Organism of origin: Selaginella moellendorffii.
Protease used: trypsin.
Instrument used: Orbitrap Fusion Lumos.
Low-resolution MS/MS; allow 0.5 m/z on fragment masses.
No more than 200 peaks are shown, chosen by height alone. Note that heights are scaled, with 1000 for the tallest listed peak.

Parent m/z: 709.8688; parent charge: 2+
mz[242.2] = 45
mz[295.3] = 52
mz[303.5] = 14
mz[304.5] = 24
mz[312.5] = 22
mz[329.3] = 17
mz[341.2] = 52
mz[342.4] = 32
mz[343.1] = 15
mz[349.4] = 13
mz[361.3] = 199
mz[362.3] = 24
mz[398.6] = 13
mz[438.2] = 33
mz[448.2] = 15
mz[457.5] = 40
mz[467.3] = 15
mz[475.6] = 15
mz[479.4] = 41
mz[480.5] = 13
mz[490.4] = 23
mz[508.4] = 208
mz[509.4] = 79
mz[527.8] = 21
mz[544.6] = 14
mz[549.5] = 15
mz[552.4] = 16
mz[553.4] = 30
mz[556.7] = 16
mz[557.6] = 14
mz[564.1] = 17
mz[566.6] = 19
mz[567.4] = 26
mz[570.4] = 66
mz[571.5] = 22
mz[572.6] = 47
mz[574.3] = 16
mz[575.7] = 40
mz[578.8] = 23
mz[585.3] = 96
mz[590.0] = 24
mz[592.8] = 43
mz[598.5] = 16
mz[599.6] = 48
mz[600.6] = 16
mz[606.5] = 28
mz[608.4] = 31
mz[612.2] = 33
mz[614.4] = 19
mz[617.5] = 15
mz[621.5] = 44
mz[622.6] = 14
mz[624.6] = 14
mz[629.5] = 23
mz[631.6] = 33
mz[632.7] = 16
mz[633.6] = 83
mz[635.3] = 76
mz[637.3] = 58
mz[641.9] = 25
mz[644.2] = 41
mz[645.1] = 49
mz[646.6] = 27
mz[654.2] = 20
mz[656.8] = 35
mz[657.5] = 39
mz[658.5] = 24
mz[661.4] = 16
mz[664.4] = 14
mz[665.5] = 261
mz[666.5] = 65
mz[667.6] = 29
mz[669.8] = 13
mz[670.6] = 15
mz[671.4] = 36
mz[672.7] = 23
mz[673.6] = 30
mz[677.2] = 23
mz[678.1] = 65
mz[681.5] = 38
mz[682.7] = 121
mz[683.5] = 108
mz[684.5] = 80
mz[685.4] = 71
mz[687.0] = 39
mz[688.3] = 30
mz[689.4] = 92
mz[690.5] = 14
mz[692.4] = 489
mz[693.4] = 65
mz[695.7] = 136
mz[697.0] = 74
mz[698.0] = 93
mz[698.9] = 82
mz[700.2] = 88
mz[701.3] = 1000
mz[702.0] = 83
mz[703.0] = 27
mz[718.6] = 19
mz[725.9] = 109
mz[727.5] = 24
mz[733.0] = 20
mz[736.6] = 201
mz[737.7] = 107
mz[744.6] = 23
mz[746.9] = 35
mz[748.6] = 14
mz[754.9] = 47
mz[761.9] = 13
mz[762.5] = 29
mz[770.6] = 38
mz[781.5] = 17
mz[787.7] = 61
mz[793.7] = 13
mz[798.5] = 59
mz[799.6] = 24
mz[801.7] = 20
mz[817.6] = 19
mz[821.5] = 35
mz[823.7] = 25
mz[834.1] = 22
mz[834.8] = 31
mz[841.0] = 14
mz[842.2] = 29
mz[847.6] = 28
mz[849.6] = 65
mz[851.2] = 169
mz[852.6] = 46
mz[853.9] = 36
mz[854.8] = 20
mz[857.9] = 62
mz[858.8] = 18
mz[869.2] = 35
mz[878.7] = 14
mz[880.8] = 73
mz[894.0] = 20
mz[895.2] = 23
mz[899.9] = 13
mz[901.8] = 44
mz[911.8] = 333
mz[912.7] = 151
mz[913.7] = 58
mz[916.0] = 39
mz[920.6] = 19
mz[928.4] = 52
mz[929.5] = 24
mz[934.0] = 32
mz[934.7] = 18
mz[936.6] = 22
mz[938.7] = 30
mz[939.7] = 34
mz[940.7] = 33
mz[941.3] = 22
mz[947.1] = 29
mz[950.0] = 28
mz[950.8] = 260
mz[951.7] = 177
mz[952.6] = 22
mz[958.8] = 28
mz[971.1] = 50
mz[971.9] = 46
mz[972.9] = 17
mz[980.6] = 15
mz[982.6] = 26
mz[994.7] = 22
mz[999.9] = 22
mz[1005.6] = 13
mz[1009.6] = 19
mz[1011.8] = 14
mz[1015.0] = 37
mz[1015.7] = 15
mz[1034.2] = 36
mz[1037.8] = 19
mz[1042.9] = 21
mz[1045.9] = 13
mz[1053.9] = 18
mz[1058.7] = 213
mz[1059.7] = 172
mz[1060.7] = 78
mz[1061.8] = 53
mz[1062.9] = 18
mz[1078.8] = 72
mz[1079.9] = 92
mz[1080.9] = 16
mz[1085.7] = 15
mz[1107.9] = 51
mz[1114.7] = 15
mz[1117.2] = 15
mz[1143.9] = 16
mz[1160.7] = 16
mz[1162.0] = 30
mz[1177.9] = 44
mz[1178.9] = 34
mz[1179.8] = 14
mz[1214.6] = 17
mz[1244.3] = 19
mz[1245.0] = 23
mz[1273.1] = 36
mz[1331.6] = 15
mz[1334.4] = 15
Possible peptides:
1. (+42.01)-AQVQTLDIFGER: confident, 99%
Chemical formula: C62H99N17O21; Calculated mass: 1417.7201 Da; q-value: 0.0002; Neutral mass: 1417.723 Da
Ion assignments:
mz,ion
361.3,y3
508.4,y4
621.5,y5
736.6,y6
849.6,y7
950.8,y8
1078.8,y9
242.2,b2
570.4,b5
683.5,b6
798.5,b7
911.8,b8
1058.7,b9
490.4,y4-H2O
553.4,b5-NH3
665.5,b6-H2O
701.3,prec-H2O 2+
362.3,y3 13C
509.4,y4 13C
571.5,b5 13C
622.6,y5 13C
737.7,y6 13C
799.6,b7 13C
912.7,b8 13C
951.7,y8 13C
1059.7,b9 13C